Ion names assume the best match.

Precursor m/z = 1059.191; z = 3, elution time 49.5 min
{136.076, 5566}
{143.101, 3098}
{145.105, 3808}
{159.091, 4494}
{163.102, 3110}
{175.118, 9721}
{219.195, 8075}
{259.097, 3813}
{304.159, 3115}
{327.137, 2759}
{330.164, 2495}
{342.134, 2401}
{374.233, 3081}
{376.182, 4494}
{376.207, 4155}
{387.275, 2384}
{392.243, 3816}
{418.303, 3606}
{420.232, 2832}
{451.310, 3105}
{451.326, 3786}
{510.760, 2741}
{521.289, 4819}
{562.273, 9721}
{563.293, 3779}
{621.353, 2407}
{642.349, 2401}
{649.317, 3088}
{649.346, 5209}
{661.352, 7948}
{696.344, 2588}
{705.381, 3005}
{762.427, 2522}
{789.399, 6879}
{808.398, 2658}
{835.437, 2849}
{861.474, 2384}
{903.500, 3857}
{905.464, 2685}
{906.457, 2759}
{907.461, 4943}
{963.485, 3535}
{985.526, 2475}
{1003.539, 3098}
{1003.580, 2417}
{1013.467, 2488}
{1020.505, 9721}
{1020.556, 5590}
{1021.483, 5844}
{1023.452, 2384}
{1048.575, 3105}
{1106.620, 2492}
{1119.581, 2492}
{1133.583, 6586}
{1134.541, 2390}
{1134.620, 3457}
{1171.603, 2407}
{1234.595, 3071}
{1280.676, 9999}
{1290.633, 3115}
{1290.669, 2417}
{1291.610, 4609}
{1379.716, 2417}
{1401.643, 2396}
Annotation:
175.118 → y1
562.273 → y4
661.352 → y5
789.399 → y6
1003.539 → y8
1290.633 → y11
392.243 → b1
521.289 → b2
649.346 → b3
835.437 → b4
906.457 → b5
963.485 → b6
1020.505 → b7
1133.583 → b8
1280.676 → b9
1379.716 → b10
985.526 → y8-H2O
1401.643 → y12-NH3
1013.467 → y17-NH3++
621.353 → a3
330.164 → internal-DTL
136.076 → imm. Y
159.091 → imm. W
Candidate peptides:
#1 (itraq8)-SEQWAGGLFVYQSQGDDTLQVWSNR (99%)
Modified residues: an iTRAQ 8-plex tag on the N-terminus
Bonds covered: 16 of 24
Measured neutral mass: 3174.551 Da

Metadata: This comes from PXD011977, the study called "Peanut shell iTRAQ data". The biological material was derived from Arachis hypogaea. Experimental condition: run type: fraction series; material: shell; extract: high-pH reversed-phase peptide fraction; itraq channels: mixed treatment conditions. The peptides result from digestion with trypsin. The peptides were measured on TripleTOF 5600.